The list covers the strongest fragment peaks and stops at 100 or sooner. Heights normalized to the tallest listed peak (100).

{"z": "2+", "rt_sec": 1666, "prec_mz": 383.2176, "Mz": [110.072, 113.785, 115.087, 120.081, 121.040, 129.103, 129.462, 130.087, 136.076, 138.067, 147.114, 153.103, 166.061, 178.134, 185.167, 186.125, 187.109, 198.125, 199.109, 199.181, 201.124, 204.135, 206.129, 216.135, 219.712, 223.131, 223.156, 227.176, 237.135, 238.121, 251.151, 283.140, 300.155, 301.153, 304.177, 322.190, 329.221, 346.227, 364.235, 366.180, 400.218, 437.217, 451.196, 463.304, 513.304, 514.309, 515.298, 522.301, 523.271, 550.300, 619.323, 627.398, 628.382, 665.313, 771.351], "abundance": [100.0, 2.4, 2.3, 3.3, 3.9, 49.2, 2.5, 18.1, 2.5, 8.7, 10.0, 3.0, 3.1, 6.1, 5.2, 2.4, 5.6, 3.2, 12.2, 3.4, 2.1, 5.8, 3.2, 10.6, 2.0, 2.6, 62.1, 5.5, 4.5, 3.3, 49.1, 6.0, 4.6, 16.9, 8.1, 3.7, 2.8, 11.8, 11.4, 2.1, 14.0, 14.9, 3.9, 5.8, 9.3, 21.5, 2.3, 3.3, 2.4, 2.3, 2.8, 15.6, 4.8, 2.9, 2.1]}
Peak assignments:
147.11 → y1
216.14 → y2
329.22 → y3
251.15 → b2
322.19 → b3
437.22 → b4
550.30 → b5
619.32 → b6
129.10 → y1-H2O
130.09 → y1-NH3
198.13 → y2-H2O
199.11 → y2-NH3
304.18 → b3-H2O
223.16 → a2
300.16 → int. LAD
110.07 → H immonium
Hits:
1. HLADLS[-18.0106]K | very likely, 90%
Modifications: dehydration on S6 | Chemical formula: C34H56N10O10 | Precursor mass error: +3.3 ppm | Explained intensity: 62% | Protein's organism: Saccharomyces cerevisiae | Residues the ladder does not order: H1-L2

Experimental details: enzyme=trypsin. The fragmentation method was HCD.